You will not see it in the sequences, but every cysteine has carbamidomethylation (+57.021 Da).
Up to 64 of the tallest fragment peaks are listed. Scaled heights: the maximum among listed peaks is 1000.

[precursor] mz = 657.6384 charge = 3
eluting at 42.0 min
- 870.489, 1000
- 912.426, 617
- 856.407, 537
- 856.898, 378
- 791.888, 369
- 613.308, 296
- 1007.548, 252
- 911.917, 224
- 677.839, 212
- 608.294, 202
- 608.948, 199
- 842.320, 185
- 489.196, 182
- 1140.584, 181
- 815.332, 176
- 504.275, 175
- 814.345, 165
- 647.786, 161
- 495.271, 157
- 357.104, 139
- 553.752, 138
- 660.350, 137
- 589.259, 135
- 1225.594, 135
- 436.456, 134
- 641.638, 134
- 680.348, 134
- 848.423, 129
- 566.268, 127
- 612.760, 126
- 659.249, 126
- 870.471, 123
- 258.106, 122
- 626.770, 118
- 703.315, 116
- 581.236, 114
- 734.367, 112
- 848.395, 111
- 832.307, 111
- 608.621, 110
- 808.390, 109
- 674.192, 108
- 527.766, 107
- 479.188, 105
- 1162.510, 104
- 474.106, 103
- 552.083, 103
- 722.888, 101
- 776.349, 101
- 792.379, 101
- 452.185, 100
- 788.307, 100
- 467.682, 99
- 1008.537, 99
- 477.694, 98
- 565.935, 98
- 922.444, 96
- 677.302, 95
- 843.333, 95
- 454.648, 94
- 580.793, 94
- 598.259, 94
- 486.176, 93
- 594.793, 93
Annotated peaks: y6 at 660.350 | y8 +PL at 870.489 | y9 +H at 1007.548 | y9(2+) at 504.275 | y11 +SM at 1225.594 | y11(2+) at 613.308 | y12(2+) +E at 677.839 | y13(2+) +L at 734.367 | y14(2+) +D at 791.888 | y15(2+) +E at 856.407 | y9-H2O(2+) at 495.271 | y16-NH3(2+) at 911.917 | b7-H2O at 815.332
Leading candidate: MQEDLESMHPLLEEAAK
Confidence in the match: 0.99
Chemical formula: C83H135N21O30S2; Theoretical neutral mass: 1969.9125 Da; Mass error: -9.7 ppm; Bonds covered: 8 of 16; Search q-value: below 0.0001; Stretches of unproven order: M1-Q2, S7-M8, P10-L11, L12-K17

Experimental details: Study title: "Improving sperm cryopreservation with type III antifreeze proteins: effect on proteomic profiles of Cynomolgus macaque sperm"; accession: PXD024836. The sample: organism: Macaca fascicularis; material: sperm. Digest: trypsin. Data acquired on timsTOF Pro.